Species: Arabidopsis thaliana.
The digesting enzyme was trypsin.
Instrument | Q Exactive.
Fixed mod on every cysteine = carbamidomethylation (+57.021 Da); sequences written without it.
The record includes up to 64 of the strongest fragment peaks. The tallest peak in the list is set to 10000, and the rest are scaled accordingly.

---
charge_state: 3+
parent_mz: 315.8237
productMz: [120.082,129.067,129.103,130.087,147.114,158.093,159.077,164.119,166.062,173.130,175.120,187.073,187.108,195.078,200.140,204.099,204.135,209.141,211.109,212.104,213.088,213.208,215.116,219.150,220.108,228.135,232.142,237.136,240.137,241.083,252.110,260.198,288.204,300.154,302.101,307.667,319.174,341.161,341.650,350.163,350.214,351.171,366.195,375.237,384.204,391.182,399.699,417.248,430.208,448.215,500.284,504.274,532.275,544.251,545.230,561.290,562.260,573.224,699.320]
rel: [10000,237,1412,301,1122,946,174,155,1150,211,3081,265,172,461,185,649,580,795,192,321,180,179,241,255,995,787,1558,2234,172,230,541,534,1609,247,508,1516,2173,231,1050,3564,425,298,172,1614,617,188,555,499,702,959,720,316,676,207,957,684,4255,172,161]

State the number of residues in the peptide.
Its length is 8 residues.

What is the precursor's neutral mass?
From (m/z − 1.00728) × 3 we get 944.449 Da.

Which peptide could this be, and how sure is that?
FVHNESGR
Reliability: near certain, 99%
Other contenders: none found

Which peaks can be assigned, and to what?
[(175.12, "y1"), (232.14, "y2"), (319.17, "y3"), (448.22, "y4"), (562.26, "y5"), (699.32, "y6"), (350.16, "y6²⁺"), (399.70, "y7²⁺"), (384.20, "b3"), (158.09, "y1-NH3"), (215.12, "y2-NH3"), (430.21, "y4-H2O"), (544.25, "y5-H2O"), (545.23, "y5-NH3"), (341.16, "y6-H2O²⁺"), (341.65, "y6-NH3²⁺"), (391.18, "y7-NH3²⁺"), (366.20, "b3-H2O"), (219.15, "a2"), (209.14, "int. VH-CO"), (237.14, "int. VH"), (252.11, "int. HN"), (120.08, "imm F")]

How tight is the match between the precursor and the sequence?
The error is +3.0 ppm relative to the theoretical m/z of 315.8228.

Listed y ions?
y1, y2, y3, y4, y5, y6 and y7.

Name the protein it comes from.
Probable phosphoribosylformylglycinamidine synthase, chloroplastic/mitochondrial (At1g74260, Q9M8D3), residues 1263 to 1270 (not unique: other genes encoding it, 4).